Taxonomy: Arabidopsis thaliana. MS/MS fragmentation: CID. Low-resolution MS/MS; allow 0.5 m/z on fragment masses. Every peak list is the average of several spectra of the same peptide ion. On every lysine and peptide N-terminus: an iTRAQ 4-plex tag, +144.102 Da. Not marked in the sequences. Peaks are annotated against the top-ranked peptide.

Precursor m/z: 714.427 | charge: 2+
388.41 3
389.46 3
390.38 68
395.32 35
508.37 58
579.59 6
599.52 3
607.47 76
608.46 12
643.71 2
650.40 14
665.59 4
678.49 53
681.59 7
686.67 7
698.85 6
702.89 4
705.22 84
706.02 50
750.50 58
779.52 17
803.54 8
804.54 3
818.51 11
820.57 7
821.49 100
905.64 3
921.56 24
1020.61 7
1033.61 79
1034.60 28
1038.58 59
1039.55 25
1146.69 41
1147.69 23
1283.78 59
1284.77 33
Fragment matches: 390.38 is y2 | 750.50 is y6 | 821.49 is y7 | 1033.61 is y9 | 1146.69 is y10 | 395.32 is b2 | 508.37 is b3 | 607.47 is b4 | 678.49 is b5 | 779.52 is b6 | 1038.58 is b9 | 803.54 is y7-H2O | 818.51 is b7-H2O | 905.64 is b8-H2O | 1020.61 is b9-H2O | 579.59 is a4 | 650.40 is a5 | 705.22 is p-H2O(2+) | 608.46 is b4 isotope | 1034.60 is y9 isotope | 1039.55 is b9 isotope | 1147.69 is y10 isotope
Best hit: HIIVATGSDVK
Certainty: firm
Other contenders: n/a
Mods: only the fixed ones
Molecular formula: C58[13C]6H110N16[15N]2O18
Monoisotopic mass: 1426.8387 Da
Bond coverage: 7 of 10
Stretches of unproven order: G7-D9, V10-K11